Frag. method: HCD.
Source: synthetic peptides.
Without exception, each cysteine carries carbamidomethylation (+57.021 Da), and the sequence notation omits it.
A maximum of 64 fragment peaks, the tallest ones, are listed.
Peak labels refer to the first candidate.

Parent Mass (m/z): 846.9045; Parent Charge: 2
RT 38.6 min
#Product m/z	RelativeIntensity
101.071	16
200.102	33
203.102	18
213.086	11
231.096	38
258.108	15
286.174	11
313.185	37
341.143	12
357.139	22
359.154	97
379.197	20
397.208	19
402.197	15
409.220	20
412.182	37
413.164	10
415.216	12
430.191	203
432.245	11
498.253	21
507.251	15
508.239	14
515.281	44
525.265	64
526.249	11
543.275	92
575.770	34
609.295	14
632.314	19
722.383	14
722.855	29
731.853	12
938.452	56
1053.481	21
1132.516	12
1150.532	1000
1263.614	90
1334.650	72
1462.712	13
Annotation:
- 409.220: y_3
- 609.295: y_5
- 722.383: y_6
- 938.452: y_8
- 1053.481: y_9
- 1150.532: y_10
- 575.770: y_10^2+
- 1263.614: y_11
- 632.314: y_11^2+
- 1334.650: y_12
- 1462.712: y_13
- 731.853: y_13^2+
- 231.096: b_2
- 359.154: b_3
- 430.191: b_4
- 543.275: b_5
- 1132.516: y_10-18
- 722.855: y_13-18^2+
- 213.086: b_2-18
- 341.143: b_3-18
- 412.182: b_4-18
- 413.164: b_4-17
- 525.265: b_5-18
- 526.249: b_5-17
- 203.102: a_2
- 402.197: a_4
- 515.281: a_5
- 200.102: int QA
- 258.108: int EQ
- 313.185: int QAL
- 397.208: int ALPD
- 101.071: imm. Q
Ranking: {"TEQALPDSELAEYAR": 0.99}
Modified residues: none; Chemical formula: C72H113N19O28; Explained intensity: 95%; Cleavages seen: 9 of 14; Measured neutral mass: 1691.794 Da; Order not fixed by the main ion series: T1-E2, S8-E9, A11-E12, Y13-R15